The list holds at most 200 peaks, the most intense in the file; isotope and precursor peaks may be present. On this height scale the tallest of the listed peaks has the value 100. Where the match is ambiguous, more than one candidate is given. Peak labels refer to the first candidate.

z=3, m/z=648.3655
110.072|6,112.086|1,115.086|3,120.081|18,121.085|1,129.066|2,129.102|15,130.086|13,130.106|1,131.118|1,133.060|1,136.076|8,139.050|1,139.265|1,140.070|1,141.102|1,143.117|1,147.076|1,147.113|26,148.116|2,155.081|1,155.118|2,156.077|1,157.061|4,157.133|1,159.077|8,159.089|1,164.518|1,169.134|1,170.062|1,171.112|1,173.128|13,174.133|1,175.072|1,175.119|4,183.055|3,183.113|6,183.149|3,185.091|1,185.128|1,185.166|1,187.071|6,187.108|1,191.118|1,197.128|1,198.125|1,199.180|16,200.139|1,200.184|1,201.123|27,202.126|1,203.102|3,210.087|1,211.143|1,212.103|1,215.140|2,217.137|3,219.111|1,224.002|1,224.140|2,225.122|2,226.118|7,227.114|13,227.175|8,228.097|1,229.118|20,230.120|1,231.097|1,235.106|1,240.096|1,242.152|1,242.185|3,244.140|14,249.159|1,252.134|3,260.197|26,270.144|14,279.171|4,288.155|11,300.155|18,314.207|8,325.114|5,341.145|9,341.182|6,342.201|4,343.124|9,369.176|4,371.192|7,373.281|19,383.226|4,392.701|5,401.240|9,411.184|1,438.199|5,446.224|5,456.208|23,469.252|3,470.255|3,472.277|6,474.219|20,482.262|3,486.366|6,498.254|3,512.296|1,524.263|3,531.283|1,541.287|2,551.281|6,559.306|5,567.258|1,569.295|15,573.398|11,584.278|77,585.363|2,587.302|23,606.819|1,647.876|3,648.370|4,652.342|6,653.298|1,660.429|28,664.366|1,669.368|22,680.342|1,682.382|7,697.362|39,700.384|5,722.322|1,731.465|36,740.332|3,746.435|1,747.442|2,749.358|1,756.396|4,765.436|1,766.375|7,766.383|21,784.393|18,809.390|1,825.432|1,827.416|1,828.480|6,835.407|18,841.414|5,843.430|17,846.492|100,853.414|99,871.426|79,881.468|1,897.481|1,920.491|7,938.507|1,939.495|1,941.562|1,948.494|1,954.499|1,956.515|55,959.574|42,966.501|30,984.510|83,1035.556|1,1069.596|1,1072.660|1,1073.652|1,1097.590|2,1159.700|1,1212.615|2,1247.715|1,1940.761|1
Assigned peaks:
  112.086 immonium R-NH3
  129.102 y1-H2O
  130.086 y1-NH3
  130.106 y1-H2O isotope
  147.076 internal SS-CO
  147.113 y1
  148.116 y1 isotope
  157.061 internal SS-H2O
  159.077 internal AS
  173.128 internal LS-CO
  174.133 internal LS-CO isotope
  175.072 internal SS
  183.113 internal LS-H2O
  187.071 internal DA
  198.125 internal PQ-CO
  199.180 internal LI-CO
  200.184 internal LI-CO isotope
  201.123 internal LS
  202.126 internal LS isotope
  226.118 internal PQ
  227.114 b2-NH3
  227.175 internal LI
  229.118 internal DL
  230.120 internal DL isotope
  242.185 y2-H2O
  244.140 b2
  260.197 y2
  270.144 internal LSS-H2O
  288.155 internal LSS
  300.155 internal IDA
  314.207 internal SLI
  341.145 internal PQD
  342.201 internal LID
  373.281 y3
  392.701 b7(2+)
  401.240 internal LSSL
  469.252 b4
  486.366 y4
  573.398 y5
  584.278 b5
  606.819 b11(2+)
  660.429 y6
  669.368 a6
  680.342 b6-NH3
  697.362 b6
  731.465 y7
  756.396 a7
  766.383 b7-H2O
  784.393 b7
  828.480 y8-H2O
  843.430 a8
  846.492 y8
  853.414 b8-H2O
  871.426 b8
  941.562 y9-H2O
  956.515 a9
  959.574 y9
  966.501 b9-H2O
  984.510 b9
  1069.596 a10
  1072.660 y10
  1097.590 b10
  1159.700 y11
  1212.615 b11
First choice: SRPQDLSSLIDASSLLLK
Match confidence: 0.99
PTMs: none; Chemical formula: C84H147N23O29; Theoretical neutral mass: 1942.0735 Da; Cleavages seen: 15 of 17; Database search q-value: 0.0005; Neutral mass: 1942.075 Da

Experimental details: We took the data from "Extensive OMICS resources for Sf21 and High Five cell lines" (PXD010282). Organisms in this study: Spodoptera frugiperda and Trichoplusia ni. Experimental condition: strain: Sf21; material: cells; extract: tryptic peptides, high pH reversed-phase prefractionated; method: MaxQuant Andromeda peak list, HCD FTMS. Peptides were generated by digestion with trypsin. Fragment peaks have been charge-reduced to 1+ wherever their charge could be determined.